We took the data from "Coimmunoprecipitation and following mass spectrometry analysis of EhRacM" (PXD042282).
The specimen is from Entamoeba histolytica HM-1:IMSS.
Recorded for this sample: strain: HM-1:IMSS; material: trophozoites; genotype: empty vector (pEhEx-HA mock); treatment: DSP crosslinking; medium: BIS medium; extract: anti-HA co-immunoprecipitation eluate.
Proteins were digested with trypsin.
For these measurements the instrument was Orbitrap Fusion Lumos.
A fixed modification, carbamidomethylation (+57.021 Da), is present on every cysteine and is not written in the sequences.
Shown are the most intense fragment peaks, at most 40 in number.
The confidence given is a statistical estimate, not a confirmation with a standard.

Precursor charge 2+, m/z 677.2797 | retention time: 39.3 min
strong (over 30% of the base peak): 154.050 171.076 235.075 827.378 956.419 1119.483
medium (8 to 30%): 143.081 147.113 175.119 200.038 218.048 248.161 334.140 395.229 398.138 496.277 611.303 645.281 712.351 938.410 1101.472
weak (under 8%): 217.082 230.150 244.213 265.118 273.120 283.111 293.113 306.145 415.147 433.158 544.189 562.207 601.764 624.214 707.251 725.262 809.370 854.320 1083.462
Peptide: SM[Oxidation]YEDTDTFTK (0.99)
Molecular formula: C57H84N12O24S
Calculated monoisotopic mass: 1352.5442 Da
Error: +0.5 ppm
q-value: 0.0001
Protein: Clathrin-adaptor medium chain, putative (EHI_099240, A0A8U0WPK8)
Location: 371-381
Species: Entamoeba histolytica
Precursor neutral mass: 1352.545 Da
Order not shown by the fragments: S1-M2
Peaks accounted for:
147.11: y1 +K
248.16: y2 +T
395.23: y3 +F
496.28: y4 +T
611.30: y5 +D
712.35: y6 +T
827.38: y7 +D
956.42: y8 +E
1119.48: y9 +Y
235.08: b2 +SM[Oxidation]
398.14: b3 +Y
230.15: y2-H2O
809.37: y7-H2O
938.41: y8-H2O
1101.47: y9-H2O
171.08: b2-CH4SO
334.14: b3-CH4SO
645.28: parent-CH4SO 2+
217.08: internal DT
265.12: internal YE-CO
293.11: internal YE
433.16: internal DTDT